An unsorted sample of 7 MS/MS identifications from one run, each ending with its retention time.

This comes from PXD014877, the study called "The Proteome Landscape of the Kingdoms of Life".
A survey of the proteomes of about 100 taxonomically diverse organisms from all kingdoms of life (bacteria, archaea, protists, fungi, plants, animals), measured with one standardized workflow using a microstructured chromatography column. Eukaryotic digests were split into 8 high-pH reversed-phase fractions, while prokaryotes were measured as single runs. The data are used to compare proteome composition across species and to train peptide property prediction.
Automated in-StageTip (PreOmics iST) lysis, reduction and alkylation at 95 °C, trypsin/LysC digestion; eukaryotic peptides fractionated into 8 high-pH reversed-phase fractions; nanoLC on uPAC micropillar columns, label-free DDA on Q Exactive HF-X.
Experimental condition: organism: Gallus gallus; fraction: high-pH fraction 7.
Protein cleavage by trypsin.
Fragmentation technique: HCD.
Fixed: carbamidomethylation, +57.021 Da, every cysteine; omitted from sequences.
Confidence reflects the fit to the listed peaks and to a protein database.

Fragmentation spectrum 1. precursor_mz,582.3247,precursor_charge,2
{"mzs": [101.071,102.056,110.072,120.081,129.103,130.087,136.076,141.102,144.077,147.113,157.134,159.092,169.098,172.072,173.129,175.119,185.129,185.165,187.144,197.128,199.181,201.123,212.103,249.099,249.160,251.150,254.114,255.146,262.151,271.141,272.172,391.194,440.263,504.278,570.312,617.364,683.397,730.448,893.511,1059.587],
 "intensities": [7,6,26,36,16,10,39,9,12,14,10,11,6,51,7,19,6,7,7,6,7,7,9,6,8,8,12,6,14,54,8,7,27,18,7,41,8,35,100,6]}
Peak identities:
175.119: y1
262.151: y2
391.194: y3
504.278: y4
617.364: y5
730.448: y6
893.511: y7
172.072: b2
271.141: b3
254.114: b3-17
144.077: a2
102.056: imm(E)
136.076: imm(Y)
Best hit: NGVYIILESR - firm, 99%
RT: 121.7 min

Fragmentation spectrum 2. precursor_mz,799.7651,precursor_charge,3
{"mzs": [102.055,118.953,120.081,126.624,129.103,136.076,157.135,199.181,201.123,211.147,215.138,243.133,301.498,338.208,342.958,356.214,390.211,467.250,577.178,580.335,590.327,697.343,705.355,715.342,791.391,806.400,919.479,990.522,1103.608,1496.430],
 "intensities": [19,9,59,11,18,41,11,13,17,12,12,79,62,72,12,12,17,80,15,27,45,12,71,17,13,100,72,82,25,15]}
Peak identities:
390.211: y3
590.327: y5
705.355: y6
806.400: y7
919.479: y8
990.522: y9
1103.608: y10
338.208: b3
467.250: b4
580.335: b5
201.123: int(TV)
215.138: int(LT)
243.133: int(LE)
102.055: imm(E)
Best hit: (pyro)-QILELLETEELLALTDTVTNR - firm, 99%
RT: 177.2 min

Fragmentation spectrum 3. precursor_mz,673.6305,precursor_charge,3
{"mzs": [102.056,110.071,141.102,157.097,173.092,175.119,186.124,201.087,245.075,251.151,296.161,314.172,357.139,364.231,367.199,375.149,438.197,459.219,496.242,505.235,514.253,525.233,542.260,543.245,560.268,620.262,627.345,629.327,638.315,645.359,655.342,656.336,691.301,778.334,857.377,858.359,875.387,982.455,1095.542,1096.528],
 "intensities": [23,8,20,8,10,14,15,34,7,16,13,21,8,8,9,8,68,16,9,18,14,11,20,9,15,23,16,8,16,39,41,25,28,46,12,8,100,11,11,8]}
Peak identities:
175.119: y1
505.235: y4
620.262: y5
691.301: y6
778.334: y7
875.387: y8
438.197: y8(2+)
201.087: b2
314.172: b3
514.253: b5
857.377: y8-18
858.359: y8-17
296.161: b3-18
367.199: b4-18
496.242: b5-18
102.056: a1
173.092: a2
245.075: int(DE)
Best hit: EAIAELGTDDEPSADNSER - firm, 99%
RT: 80.9 min

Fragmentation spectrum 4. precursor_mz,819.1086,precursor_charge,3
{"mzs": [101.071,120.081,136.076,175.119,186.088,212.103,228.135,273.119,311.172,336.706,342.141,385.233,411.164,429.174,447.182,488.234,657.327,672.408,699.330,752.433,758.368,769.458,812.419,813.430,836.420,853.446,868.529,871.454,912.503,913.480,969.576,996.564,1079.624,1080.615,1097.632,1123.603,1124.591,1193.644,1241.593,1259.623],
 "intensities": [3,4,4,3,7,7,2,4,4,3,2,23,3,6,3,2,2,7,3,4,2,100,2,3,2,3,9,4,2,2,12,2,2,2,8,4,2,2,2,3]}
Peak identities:
175.119: y1
672.408: y6
336.706: y6(2+)
769.458: y7
385.233: y7(2+)
868.529: y8
969.576: y9
1097.632: y10
186.088: b2
273.119: b3
447.182: b5
657.327: b7
758.368: b8
871.454: b9
1259.623: b13
752.433: y7-17
1079.624: y10-18
1080.615: y10-17
996.564: y19-17(2+)
342.141: b4-18
429.174: b5-18
853.446: b9-18
1241.593: b13-18
813.430: parent-17(3+)
228.135: int(VQ)
101.071: imm(Q)
Best hit: ANSSSPLTLGTTEVQTVPPTVLSR - firm, 99%
RT: 157.0 min

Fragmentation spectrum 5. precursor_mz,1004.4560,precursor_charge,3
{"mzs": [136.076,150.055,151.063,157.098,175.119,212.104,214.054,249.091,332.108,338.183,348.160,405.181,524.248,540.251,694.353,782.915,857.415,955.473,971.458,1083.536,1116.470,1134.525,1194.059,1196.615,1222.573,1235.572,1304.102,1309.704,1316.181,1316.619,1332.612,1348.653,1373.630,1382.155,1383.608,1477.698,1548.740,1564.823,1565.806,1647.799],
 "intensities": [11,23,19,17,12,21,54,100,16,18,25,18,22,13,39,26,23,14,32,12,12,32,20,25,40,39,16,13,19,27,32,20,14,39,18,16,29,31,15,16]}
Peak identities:
175.119: y1
338.183: y2
524.248: y4
694.353: y6
857.415: y7
971.458: y8
1134.525: y9
1235.572: y10
1348.653: y11
1477.698: y12
1548.740: y13
1647.799: y14
1194.059: y20(2+)
1222.573: y21(2+)
1304.102: y22(2+)
1332.612: y23(2+)
1382.155: y24(2+)
249.091: b2
348.160: b3
405.181: b4
1373.630: y24-17(2+)
157.098: int(VG)
136.076: imm(Y)
Best hit: TM(ox)VGYGPEDNHFVAELTYNYGIGEYR - firm, 99%
Likely co-fragmented peptide: ESDLPSAILQTSGVSEFTK (2+, m/z 1005.01): b3 332.108, y9 955.473, y10 1083.536, y11 1196.615, y12 1309.704, y15 1564.823
RT: 166.7 min

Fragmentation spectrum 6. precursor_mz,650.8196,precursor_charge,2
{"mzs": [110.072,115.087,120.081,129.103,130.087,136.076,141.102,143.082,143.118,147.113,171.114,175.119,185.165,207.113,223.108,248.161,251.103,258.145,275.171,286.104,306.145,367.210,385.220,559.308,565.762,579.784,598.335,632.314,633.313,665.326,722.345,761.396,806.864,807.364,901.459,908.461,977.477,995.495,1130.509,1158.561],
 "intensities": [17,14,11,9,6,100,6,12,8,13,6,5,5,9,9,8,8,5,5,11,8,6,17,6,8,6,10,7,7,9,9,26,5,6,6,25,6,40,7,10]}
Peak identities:
147.113: y1
248.161: y2
385.220: y3
598.335: y5
761.396: y6
908.461: y7
995.495: y8
1158.561: y9
579.784: y9(2+)
143.082: b2
306.145: b3
129.103: y1-18
130.087: y1-17
367.210: y3-18
977.477: y8-18
115.087: a2
223.108: int(YS-28)
251.103: int(YS)
110.072: imm(H)
120.081: imm(F)
136.076: imm(Y)
Best hit: AAYSFYNVHTK - firm, 99%
RT: 72.6 min

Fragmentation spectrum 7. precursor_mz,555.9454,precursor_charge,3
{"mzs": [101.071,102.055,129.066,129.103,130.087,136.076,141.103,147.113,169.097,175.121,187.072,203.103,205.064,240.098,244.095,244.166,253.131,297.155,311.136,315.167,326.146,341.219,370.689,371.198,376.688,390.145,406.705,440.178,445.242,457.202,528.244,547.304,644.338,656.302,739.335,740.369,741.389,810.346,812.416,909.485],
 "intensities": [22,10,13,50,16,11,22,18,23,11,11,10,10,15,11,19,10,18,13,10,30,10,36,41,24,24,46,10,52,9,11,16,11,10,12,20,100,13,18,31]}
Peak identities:
147.113: y1
445.242: y5
644.338: y7
741.389: y8
371.198: y8(2+)
909.485: y10
457.202: b4
528.244: b5
656.302: b6
129.103: y1-18
130.087: y1-17
240.098: b2-17
311.136: b3-17
440.178: b4-17
739.335: b7-18
101.071: a1
141.103: int(PA-28)
169.097: int(PA)
297.155: int(PAQ)
102.055: imm(E)
Best hit: QQAEAQTPAPAQPSGGK - firm, 99%
RT: 38.8 min